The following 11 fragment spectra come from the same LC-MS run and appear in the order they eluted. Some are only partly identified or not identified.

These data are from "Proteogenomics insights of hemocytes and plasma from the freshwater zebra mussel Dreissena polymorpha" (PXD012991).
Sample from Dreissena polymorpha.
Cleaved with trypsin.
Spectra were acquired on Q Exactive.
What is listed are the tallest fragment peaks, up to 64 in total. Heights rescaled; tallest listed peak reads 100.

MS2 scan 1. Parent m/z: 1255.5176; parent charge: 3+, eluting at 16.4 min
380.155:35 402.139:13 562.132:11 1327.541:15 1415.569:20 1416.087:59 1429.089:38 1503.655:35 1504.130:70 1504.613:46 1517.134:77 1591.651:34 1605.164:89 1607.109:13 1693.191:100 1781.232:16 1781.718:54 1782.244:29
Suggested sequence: unknown
Observed mass: 3763.531 Da

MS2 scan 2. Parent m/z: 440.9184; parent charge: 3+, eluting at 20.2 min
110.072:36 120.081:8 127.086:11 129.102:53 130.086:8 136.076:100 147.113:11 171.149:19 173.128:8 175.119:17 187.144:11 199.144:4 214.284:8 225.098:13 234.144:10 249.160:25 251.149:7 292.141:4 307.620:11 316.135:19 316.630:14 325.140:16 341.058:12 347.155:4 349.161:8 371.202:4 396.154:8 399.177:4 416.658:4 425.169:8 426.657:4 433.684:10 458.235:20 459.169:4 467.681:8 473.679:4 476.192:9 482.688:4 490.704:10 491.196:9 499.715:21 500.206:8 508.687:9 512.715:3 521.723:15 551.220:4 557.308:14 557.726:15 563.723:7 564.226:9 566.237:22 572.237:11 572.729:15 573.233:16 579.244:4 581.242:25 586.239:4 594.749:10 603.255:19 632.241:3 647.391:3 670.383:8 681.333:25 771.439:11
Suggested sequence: none found
Observed mass: 1319.733 Da

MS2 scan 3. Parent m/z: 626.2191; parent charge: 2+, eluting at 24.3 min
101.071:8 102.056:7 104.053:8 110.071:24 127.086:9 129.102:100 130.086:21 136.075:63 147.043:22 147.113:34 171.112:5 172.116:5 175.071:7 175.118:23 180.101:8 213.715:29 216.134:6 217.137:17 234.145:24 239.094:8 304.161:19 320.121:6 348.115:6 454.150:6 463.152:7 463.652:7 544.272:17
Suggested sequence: no confident match
Observed mass: 1250.424 Da

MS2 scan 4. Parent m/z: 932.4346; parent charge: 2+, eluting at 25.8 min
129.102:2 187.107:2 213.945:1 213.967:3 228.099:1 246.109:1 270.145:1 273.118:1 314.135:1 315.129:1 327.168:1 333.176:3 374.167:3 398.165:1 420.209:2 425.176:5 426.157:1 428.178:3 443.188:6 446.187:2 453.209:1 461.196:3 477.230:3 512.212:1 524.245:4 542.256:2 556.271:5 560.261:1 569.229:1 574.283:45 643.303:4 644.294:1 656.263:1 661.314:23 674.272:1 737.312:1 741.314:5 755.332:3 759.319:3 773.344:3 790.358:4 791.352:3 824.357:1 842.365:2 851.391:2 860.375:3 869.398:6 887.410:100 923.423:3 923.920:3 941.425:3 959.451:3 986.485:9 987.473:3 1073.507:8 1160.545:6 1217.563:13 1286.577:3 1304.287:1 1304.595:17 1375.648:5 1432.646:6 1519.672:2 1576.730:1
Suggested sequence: no reliable match
Observed mass: 1862.855 Da

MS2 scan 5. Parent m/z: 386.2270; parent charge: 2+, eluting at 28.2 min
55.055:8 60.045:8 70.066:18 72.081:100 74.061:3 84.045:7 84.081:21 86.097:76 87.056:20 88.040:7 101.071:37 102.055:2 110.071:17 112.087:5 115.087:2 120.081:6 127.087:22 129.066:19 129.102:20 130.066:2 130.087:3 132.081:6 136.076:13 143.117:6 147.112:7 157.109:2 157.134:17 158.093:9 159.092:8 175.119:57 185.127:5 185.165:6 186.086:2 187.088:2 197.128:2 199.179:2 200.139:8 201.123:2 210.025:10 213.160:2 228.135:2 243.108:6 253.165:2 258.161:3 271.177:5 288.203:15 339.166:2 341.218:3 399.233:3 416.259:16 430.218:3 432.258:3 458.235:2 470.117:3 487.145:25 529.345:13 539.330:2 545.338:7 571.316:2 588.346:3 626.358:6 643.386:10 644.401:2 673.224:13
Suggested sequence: GANLQIR [fairly high, 85%]
Chemical formula: C32H58N12O10 | Mass error: -0.6 ppm | Observed mass: 770.439 Da
Interpreted peaks: 175.119 [y(1)]; 288.203 [y(2)]; 416.259 [y(3)]; 529.345 [y(4)]; 643.386 [y(5)]; 129.066 [b(2)]; 243.108 [b(3)]; 157.109 [y(1)-H2O]; 158.093 [y(1)-NH3]; 271.177 [y(2)-NH3]; 399.233 [y(3)-NH3]; 626.358 [y(5)-NH3]; 339.166 [b(4)-NH3]; 101.071 [a(2)]; 84.045 [imm. Q-NH3]; 86.097 [imm. L/I]; 87.056 [imm. N]; 112.087 [imm. R-NH3]

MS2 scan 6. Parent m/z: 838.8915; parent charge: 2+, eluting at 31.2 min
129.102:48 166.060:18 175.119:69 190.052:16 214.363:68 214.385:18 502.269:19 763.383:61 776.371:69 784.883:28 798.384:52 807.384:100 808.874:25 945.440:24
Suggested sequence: unknown
Observed mass: 1675.768 Da

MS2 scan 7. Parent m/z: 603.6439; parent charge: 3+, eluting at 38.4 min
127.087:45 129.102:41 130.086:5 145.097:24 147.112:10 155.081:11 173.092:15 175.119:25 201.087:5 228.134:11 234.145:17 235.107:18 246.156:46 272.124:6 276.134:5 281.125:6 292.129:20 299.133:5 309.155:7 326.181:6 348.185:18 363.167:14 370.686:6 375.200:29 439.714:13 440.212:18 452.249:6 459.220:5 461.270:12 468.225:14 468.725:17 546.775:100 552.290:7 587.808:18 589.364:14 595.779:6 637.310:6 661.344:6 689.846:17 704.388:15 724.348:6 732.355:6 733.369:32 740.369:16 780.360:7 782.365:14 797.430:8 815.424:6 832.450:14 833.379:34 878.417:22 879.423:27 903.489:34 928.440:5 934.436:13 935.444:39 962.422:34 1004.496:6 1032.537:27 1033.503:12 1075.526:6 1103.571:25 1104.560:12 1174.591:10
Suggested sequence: unknown
Observed mass: 1807.910 Da

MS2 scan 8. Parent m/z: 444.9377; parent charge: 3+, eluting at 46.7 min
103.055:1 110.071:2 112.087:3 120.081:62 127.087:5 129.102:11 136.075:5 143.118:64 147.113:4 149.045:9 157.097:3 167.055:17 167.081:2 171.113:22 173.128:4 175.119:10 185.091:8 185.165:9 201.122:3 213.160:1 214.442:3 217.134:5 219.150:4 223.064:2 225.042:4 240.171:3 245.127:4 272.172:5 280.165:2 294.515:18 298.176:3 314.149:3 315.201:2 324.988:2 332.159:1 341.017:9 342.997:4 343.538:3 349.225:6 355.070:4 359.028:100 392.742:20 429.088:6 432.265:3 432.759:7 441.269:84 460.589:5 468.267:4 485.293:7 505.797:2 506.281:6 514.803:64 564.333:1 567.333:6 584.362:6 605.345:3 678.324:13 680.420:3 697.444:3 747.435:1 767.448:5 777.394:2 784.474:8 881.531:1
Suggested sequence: no peptide assigned
Observed mass: 1331.791 Da

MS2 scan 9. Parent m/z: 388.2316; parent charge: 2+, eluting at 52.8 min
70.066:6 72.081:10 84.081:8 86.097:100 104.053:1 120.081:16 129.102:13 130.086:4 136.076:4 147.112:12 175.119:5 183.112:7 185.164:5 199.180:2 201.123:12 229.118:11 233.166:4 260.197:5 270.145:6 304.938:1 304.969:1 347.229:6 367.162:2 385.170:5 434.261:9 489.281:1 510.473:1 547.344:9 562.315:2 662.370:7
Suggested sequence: LDLSSLK [fairly high, 95%]
Chemical formula: C34H62N8O12 | Mass error: -0.1 ppm | Observed mass: 774.449 Da
Interpreted peaks: 147.112 [y(1)]; 260.197 [y(2)]; 347.229 [y(3)]; 434.261 [y(4)]; 547.344 [y(5)]; 662.370 [y(6)]; 229.118 [b(2)]; 129.102 [y(1)-H2O]; 130.086 [y(1)-NH3]; 201.123 [a(2)]; 84.081 [imm. K-NH3]; 86.097 [imm. L/I]

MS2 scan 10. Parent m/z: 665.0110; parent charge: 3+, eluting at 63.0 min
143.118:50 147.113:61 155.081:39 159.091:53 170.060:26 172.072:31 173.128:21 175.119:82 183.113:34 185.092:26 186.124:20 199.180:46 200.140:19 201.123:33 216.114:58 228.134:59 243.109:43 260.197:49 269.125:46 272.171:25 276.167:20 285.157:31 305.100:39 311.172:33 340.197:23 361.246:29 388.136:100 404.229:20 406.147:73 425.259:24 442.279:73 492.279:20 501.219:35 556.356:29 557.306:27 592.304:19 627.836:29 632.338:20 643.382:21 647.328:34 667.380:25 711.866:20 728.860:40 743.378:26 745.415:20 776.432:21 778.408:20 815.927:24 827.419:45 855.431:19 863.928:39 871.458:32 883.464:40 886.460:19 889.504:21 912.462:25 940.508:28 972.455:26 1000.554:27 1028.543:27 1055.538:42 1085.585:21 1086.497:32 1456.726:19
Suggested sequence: no confident match
Observed mass: 1992.011 Da

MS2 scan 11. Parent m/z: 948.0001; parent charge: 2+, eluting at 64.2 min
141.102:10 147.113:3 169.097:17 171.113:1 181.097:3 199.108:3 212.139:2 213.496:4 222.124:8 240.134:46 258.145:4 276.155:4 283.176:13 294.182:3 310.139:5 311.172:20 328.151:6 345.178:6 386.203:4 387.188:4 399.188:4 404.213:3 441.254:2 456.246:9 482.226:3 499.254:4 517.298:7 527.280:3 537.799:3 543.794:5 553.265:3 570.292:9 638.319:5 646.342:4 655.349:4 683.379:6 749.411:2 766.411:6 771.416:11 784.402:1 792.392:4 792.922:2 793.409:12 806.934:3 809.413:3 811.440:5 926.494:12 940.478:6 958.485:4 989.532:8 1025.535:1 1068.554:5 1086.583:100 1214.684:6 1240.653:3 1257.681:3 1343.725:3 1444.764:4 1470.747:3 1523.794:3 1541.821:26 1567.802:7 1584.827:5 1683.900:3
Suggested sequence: unassigned
Observed mass: 1893.986 Da